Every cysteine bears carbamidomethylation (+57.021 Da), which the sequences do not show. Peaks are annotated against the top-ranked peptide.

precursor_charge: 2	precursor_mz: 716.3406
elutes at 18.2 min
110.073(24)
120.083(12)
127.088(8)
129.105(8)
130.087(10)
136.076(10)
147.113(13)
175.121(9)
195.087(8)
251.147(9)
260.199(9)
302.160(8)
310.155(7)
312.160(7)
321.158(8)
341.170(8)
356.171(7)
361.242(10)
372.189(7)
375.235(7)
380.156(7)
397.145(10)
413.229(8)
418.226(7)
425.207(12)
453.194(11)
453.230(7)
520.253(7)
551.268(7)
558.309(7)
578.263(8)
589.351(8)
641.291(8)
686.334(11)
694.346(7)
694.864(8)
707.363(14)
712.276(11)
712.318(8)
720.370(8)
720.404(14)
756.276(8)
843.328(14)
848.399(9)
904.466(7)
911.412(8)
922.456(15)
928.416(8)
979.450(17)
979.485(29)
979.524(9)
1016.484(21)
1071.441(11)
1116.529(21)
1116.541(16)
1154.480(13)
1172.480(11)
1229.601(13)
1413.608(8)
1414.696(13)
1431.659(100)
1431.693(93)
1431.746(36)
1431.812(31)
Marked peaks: immonium H at 110.073; y(1)-NH3 at 130.087; y(1) at 147.113; y(2) at 260.199; y(3) at 361.242; int. HGSD at 397.145; y(5) at 589.351; b(7) at 712.276; y(6) at 720.404; b(8) at 843.328; y(8) at 922.456; y(9) at 979.485; b(10) at 1071.441; y(10) at 1116.541; b(11)-H2O at 1154.480; b(11) at 1172.480; y(11) at 1229.601
Putative peptide: SDIHGSDMLDTLK
Confidence: firm, 99%
Chemical formula: C59H98N16O23S
Calculated mass: 1430.6711 Da
Intensity explained: 26%
Backbone bonds with an ion: 9 of 12
Order taken from the database: S1-D2, S6-D7, L9-D10

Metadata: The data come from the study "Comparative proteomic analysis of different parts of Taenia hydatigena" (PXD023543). Origin (species): Taenia hydatigena. Enzymatic digestion was performed using trypsin. Acquired on TripleTOF 5600.